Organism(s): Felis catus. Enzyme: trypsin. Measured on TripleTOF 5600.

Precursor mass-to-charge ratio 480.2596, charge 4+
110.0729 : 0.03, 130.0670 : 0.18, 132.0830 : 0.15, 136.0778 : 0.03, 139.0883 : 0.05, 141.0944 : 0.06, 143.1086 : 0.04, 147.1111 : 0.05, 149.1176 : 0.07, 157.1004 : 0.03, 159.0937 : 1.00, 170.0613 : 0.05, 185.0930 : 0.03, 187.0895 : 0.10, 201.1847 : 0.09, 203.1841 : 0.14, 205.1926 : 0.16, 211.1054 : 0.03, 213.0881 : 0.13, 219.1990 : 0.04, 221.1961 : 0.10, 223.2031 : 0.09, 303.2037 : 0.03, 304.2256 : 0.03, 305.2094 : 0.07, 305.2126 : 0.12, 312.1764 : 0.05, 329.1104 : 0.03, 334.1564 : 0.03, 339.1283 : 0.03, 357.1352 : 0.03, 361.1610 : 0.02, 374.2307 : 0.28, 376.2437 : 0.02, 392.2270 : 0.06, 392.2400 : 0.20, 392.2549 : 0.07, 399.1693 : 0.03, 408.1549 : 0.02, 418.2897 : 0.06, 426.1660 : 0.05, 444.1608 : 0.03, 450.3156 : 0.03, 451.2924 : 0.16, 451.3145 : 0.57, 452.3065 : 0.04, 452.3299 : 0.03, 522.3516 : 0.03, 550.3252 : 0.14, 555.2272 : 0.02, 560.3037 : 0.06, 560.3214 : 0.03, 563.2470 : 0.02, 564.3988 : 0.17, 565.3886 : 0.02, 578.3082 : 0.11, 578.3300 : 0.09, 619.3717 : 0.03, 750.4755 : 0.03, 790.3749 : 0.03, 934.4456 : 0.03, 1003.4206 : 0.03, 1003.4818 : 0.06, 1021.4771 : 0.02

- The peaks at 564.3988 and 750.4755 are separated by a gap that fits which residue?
  The step is 186.0767; tryptophan (W) has residue mass 186.0793 and matches it.

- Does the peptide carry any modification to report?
  Yes, the peptide carries an iTRAQ 8-plex tag on the N-terminus and an iTRAQ 8-plex tag on K11.

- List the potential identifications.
  #1 [iTRAQ8plex]-SWPDSGSFWLK[iTRAQ8plex]: 0.99

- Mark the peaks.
  immonium W = 159.0937, tag ion = 305.2094, int PDSG = 357.1352, b1+ = 392.2400, y1+ = 451.3145, a2+ = 550.3252, b2-H2O+ = 560.3214, y2+ = 564.3988, b2+ = 578.3300, y3+ = 750.4755, b6+ = 934.4456, b7-H2O+ = 1003.4818, b7+ = 1021.4771

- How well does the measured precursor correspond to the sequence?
  Against the calculated m/z of 480.2634, the error is -8.0 ppm.

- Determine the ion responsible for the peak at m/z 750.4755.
  Ion: y3+. m/z: 750.4755. Corresponds to the last 3 residues (WLK), charge 1+.

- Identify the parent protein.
  Lactase (A0ABI7ZB94), residues 72 to 82.

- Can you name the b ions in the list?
  b1, b2, b6 and b7.